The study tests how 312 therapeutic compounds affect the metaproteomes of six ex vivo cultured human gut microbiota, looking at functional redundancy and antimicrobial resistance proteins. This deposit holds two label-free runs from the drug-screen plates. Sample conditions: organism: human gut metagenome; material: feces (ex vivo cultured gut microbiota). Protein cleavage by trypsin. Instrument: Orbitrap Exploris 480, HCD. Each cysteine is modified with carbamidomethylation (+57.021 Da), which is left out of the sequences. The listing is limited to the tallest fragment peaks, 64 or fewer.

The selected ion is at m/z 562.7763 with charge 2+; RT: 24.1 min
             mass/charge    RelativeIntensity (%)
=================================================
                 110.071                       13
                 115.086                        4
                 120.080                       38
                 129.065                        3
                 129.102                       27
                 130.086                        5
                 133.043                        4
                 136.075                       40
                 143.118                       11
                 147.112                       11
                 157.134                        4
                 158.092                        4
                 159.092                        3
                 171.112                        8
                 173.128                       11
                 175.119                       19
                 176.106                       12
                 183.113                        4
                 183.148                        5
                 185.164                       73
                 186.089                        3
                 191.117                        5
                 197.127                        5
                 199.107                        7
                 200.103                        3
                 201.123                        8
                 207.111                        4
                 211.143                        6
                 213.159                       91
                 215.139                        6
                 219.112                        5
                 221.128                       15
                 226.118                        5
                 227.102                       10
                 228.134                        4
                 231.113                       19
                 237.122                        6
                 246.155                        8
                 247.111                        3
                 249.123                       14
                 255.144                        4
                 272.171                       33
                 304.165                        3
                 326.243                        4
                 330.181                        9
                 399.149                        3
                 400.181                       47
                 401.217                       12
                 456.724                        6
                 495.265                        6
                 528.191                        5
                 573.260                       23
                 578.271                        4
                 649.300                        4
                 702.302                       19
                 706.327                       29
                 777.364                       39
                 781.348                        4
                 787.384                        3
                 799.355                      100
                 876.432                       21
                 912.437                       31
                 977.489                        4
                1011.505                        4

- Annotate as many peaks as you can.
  {"175.119": "y1 +R", "246.155": "y2 +A", "578.271": "y5 +NMS", "649.300": "y6 +A", "706.327": "y7 +G", "777.364": "y8 +A", "876.432": "y9 +V", "977.489": "y10 +T", "249.123": "b2 +FT", "158.092": "y1-NH3", "231.113": "b2-H2O", "330.181": "b3-H2O", "401.217": "b4-H2O", "221.128": "a2", "200.103": "AGA internal", "228.134": "VAG internal", "120.080": "imm(F)"}

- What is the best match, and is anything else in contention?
  FTVAGANMSAR
Posterior probability: 99%

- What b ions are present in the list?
  b2.

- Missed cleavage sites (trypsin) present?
  Zero missed sites.

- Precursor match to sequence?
  Calculated m/z: 562.7795; error: -5.7 ppm.